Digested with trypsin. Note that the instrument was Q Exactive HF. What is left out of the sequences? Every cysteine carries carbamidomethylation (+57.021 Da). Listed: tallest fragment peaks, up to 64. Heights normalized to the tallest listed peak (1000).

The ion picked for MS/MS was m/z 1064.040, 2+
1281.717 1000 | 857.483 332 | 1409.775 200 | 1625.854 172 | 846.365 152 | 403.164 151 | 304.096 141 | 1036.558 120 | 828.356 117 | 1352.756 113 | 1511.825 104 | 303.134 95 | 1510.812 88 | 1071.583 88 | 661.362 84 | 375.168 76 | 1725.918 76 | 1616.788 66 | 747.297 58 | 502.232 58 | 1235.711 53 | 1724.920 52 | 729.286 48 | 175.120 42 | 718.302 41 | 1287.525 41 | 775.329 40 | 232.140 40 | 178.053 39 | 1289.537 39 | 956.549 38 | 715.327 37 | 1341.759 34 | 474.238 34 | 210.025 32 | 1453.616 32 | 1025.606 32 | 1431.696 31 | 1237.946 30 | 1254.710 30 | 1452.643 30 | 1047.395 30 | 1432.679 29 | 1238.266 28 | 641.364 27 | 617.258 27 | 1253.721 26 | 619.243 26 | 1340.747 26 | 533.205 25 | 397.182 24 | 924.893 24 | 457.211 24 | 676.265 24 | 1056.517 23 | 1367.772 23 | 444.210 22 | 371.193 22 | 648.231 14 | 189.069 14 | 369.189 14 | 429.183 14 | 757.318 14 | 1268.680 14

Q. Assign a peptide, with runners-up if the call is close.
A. GMDVVDTGAPIS(fo)VPVGTGTLGR, probability 90%

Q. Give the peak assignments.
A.
y1 175.120
b2 189.069
y2 232.140
b3 304.096
a4 375.168
b4 403.164
a5 474.238
b5 502.232
b6 617.258
y13(2+) 641.364
y7 661.362
b7 718.302
b8-H2O 757.318
b8 775.329
b9-H2O 828.356
b9 846.365
y9 857.483
y10 956.549
b11 1056.517
y11 1071.583
y13 1281.717
y14 1352.756
y15 1409.775
y16 1510.812
y16 13C 1511.825
y17 1625.854
y18 1724.920
y18 13C 1725.918

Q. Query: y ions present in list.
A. y1, y2, y7, y9, y10, y11, y13, y14, y15, y16, y17 and y18.

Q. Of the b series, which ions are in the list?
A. b2, b3, b4, b5, b6, b7, b8, b9 and b11.

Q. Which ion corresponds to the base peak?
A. The signal at m/z 1281.717 is annotated y13: the last 13 residues (PISVPVGTGTLGR), charge 1+.

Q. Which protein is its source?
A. ATP synthase subunit beta (atpD, P26527), residues 78 to 99.